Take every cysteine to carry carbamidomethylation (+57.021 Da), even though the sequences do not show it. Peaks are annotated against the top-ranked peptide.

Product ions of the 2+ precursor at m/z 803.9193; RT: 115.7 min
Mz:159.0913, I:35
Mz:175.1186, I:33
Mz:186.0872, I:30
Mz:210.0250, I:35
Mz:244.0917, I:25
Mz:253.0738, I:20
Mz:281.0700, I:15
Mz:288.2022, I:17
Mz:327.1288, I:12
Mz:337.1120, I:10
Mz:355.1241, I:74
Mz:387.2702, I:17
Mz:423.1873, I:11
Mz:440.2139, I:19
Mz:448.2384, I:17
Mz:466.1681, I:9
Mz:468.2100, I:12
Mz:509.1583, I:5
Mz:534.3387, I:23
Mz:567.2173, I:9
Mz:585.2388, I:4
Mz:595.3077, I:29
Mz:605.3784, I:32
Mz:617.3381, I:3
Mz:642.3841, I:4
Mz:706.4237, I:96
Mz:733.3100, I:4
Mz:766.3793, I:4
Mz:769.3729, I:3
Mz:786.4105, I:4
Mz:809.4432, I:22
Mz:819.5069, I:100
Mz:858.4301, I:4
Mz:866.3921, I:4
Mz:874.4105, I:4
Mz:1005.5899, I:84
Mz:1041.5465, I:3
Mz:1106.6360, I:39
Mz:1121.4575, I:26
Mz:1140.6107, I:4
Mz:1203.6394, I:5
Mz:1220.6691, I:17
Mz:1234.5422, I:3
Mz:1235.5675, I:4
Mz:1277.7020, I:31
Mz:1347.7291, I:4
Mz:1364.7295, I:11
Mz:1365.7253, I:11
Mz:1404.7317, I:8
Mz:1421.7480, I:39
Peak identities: 159.09 [imm W], 175.12 [y1], 186.09 [b2], 288.20 [y2], 387.27 [y3], 534.34 [y4], 605.38 [y5], 706.42 [y6], 819.51 [y7], 1005.59 [y8], 1106.64 [y9], 1203.64 [y10-NH3], 1220.67 [y10], 1277.70 [y11], 1364.73 [y12], 1365.73 [y12 isotope], 1404.73 [y13-NH3], 1421.75 [y13]
Leading candidate: GQGSGNTWLTAFVLR, probability 0.99
Modified residues: none; Monoisotopic mass: 1605.8263 Da; Precursor error: -1.4 ppm; Neutral mass: 1605.824 Da; Peptide ends: one end was not made by the enzyme

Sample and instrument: The analysed material came from Salmo salar. Plasma diluted to 40 µg protein, in-solution trypsin digestion, ZipTip C18 cleanup; nanoLC on 50 cm Acclaim PepMap C18 coupled to Q Exactive, DDA top-10 HCD, label-free MS1 quantification with MaxQuant. The sample: material: blood plasma. Digest: trypsin. Spectra from Q Exactive.